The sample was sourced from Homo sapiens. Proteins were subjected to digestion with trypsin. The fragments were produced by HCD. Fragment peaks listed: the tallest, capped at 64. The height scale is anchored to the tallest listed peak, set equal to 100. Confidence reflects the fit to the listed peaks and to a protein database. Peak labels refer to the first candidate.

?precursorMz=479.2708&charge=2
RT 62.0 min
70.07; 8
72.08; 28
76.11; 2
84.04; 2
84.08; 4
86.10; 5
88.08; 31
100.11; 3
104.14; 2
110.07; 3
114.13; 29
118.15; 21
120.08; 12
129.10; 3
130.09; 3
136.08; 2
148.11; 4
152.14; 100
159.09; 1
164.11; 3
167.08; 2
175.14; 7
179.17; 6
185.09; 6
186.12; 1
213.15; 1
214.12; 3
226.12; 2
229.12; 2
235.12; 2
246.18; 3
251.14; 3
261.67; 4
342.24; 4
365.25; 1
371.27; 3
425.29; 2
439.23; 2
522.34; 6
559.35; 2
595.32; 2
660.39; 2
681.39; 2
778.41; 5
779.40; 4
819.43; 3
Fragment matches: 70.07 is Imm-P; 84.08 is Imm-K-NH3; 86.10 is Imm-L/I; 110.07 is Imm-H
Possible identities: {"(ac)-HKGAPHLR": "toss-up"}
Precursor neutral mass: 956.527 Da